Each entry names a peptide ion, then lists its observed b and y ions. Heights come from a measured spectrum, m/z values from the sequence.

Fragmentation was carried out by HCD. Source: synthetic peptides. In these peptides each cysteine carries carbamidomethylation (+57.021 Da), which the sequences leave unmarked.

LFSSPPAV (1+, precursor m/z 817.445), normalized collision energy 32
189.123 1 y2
261.160 4 b2
286.176 16 y3
383.229 100 y4
470.261 4 y5

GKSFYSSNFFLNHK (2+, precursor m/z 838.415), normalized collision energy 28
147.113 13 y1
186.124 74 b2
273.156 23 b3
284.172 38 y2
398.215 35 y3
420.224 32 b4
511.299 20 y4
547.275 9 y9(2+)
583.287 24 b5
628.807 17 y10(2+)
658.367 22 y5
670.320 12 b6
702.341 9 y11(2+)
745.857 54 y12(2+)
757.352 10 b7
765.362 16 b13(2+)
805.436 15 y6
919.478 18 y7
1006.510 45 y8
1093.542 100 y9
1256.606 84 y10
1392.658 20 b12
1403.674 26 y11
1490.706 34 y12

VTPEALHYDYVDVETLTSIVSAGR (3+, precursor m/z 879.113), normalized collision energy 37
175.119 15 y1
201.123 28 b2
232.140 9 y2
298.176 5 b3
303.178 14 y3
390.210 37 y4
489.278 57 y5
498.256 2 b5
595.280 2 b10(2+)
602.362 26 y6
611.340 3 b6
689.394 66 y7
702.328 7 b12(2+)
748.399 8 b7
751.862 2 b13(2+)
790.442 100 y8
903.526 27 y9
911.462 6 b8
1004.573 32 y10
1026.489 9 b9
1133.616 20 y11
1189.552 11 b10
1232.684 4 y12
1288.621 8 b11
1347.711 5 y13
1403.648 19 b12
1446.780 1 y14
1502.716 4 b13
1631.759 2 b14